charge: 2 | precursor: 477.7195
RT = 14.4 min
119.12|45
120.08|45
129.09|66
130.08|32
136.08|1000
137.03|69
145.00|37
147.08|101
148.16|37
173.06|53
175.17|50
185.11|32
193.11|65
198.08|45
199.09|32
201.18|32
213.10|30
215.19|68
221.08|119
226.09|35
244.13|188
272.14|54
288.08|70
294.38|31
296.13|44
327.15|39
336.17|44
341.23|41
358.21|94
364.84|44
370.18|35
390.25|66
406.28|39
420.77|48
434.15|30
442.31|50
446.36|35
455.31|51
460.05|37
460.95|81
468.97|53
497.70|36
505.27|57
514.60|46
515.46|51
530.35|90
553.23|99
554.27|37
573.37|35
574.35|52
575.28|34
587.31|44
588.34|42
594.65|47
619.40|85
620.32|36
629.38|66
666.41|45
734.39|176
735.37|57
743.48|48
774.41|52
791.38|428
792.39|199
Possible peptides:
- YGDNFNPK, 99%
Monoisotopic mass: 953.4243 Da | Precursor error: +0.2 ppm | Matched intensity: 34% | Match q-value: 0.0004 | Neutral mass: 953.424 Da | Residues whose order the peaks leave open: none
Annotation:
  147.08 y1
  244.13 y2
  358.21 y3
  505.27 y4
  619.40 y5
  734.39 y6
  791.38 y7
  221.08 b2
  336.17 b3
  129.09 y1-H2O
  193.11 a2
  620.32 y5 13C
  735.37 y6 13C
  792.39 y7 13C

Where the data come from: Sample details: organism: Ruminiclostridium cellulolyticum + Desulfovibrio vulgaris + Methanospirillum hungatei + Methanosaeta concilii; strain: H10 + Hildenborough + JF-1 + GP6; material: cells (quad-culture cell pellet); medium: modified VM medium with 10 g/L cellulose. Digested with trypsin. The spectra come from LTQ Orbitrap Elite, and fragmentation was by HCD. Fragment tolerance: 0.5 m/z.